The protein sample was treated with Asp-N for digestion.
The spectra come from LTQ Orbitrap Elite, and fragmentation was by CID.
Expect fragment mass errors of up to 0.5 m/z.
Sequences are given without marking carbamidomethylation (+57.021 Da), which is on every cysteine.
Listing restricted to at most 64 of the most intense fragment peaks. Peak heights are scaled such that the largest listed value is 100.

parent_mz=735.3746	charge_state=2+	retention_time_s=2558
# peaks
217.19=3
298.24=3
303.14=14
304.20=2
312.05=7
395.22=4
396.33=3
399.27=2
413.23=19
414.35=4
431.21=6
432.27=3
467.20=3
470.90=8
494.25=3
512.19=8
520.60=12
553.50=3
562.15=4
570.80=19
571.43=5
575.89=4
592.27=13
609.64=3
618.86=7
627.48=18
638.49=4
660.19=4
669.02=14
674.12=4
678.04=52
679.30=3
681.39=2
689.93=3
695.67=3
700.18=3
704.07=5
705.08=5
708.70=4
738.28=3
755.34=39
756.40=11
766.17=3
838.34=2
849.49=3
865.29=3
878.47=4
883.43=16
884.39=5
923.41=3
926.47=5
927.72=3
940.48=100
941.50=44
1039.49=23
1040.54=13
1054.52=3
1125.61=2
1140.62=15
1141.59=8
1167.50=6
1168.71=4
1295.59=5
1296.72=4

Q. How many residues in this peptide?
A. 12 residues in total.

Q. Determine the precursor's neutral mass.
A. 1468.735 Da, the result of (m/z minus 1.00728) times 2.

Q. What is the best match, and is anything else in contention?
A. DTLTVGKYCEKR
Probability: 99%

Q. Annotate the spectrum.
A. 217.19 (b2), 303.14 (y2), 312.05 (b3-H2O), 413.23 (b4-H2O), 414.35 (b4-H2O iso1), 431.21 (b4), 432.27 (y3), 470.90 (y7++), 512.19 (b5-H2O), 520.60 (y8++), 570.80 (y9++), 592.27 (y4), 627.48 (y10++), 669.02 (y11-H2O++), 678.04 (y11++), 738.28 (y5-NH3), 755.34 (y5), 756.40 (y5 iso1), 878.47 (b8), 883.43 (y6), 884.39 (y6 iso1), 923.41 (y7-NH3), 940.48 (y7), 941.50 (y7 iso1), 1039.49 (y8), 1040.54 (y8 iso1), 1140.62 (y9), 1141.59 (y9 iso1), 1167.50 (b10), 1295.59 (b11), 1296.72 (b11 iso1)

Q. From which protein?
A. Probable clathrin heavy chain (chc1, Q10161), residues 898 to 909.

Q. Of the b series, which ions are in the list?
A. b2, b4, b8, b10 and b11.

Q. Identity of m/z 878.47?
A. The ion at m/z 878.47 is b8, corresponding to the first 8 residues (DTLTVGKY), charge 1+.